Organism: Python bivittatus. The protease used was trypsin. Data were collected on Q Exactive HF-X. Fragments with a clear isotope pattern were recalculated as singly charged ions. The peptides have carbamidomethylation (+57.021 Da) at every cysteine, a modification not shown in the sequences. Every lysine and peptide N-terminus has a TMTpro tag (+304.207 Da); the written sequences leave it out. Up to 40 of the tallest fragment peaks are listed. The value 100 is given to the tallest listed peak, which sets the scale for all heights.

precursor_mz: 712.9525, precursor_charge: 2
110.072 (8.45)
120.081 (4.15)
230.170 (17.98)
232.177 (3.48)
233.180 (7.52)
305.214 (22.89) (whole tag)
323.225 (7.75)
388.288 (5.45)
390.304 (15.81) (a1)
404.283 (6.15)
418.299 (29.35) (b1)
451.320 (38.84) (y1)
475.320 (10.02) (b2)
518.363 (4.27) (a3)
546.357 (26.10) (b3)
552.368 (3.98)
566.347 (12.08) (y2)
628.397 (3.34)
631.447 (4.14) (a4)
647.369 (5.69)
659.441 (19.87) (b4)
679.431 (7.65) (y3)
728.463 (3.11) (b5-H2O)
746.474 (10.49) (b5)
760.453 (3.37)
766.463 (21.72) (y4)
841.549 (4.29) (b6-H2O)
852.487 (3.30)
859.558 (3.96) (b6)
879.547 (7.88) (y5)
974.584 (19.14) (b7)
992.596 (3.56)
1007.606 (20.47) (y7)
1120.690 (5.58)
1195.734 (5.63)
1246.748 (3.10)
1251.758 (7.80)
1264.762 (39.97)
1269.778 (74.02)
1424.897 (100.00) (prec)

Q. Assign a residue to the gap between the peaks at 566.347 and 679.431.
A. A residue mass of 113.084, that of leucine or isoleucine (L/I), matches the observed gap of 113.084.

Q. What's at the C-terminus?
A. Lysine (K).

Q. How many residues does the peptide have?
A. Number of residues: 8.

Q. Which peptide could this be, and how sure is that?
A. IGAISLDK
Chance of being right: 0.99

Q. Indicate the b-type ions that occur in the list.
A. b1, b2, b3, b4, b5, b6 and b7.

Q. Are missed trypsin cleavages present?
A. No.

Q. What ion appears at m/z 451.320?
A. The ion observed at m/z 451.320 is y1. It represents the last residue (K), charge 1+.

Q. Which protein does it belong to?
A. A-kinase anchor protein 1, mitochondrial (AKAP1, A0A9F2QA03), residues 299 to 306.